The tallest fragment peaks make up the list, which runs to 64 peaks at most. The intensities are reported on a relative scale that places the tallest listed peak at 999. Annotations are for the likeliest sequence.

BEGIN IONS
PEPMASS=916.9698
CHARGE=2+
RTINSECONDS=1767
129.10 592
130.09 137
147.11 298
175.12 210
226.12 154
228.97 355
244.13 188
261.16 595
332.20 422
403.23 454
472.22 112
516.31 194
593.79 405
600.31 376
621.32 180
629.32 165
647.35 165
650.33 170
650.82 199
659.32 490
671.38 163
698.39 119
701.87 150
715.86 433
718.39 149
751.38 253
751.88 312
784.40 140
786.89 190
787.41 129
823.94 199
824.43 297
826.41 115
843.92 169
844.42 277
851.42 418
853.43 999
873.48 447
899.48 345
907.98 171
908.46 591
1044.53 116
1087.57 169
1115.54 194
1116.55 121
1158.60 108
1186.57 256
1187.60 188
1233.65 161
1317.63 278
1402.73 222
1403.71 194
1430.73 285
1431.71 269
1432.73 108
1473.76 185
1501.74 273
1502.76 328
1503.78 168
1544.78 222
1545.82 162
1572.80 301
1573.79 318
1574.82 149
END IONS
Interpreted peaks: 147.11 is y1; 261.16 is y2; 332.20 is y3; 403.23 is y4; 516.31 is y5; 647.35 is y6; 718.39 is y7; 1233.65 is y12; 823.94 is y15++; 472.22 is b4; 600.31 is b5; 784.40 is b7; 1044.53 is b9; 1115.54 is b10; 1186.57 is b11; 593.79 is b11++; 1317.63 is b12; 659.32 is b12++; 1430.73 is b13; 715.86 is b13++; 1501.74 is b14; 751.38 is b14++; 1572.80 is b15; 786.89 is b15++; 843.92 is b16++; 129.10 is y1-H2O; 130.09 is y1-NH3; 244.13 is y2-NH3; 1473.76 is y14-NH3; 1158.60 is a11; 1544.78 is a15; 907.98 is precursor-H2O++; 908.46 is precursor-NH3++; 751.88 is b14++ M+1; 824.43 is y15++ M+1; 844.42 is b16++ M+1; 1573.79 is b15 M+1
First choice: ADREKPSPYAAMLAANK - 99%
Modified residues: none; Formula: C79H129N23O25S; Monoisotopic mass: 1831.9251 Da; Mass error: -0.0 ppm; Cleavages seen: 12 of 16; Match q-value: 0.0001; Precursor neutral mass: 1831.925 Da; Order not shown by the fragments: A1-D2, R3-E4, P6-S7, P8-Y9

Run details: Proteins were digested with trypsin. Mass spectrometer Orbitrap Exploris 480, fragmentation HCD.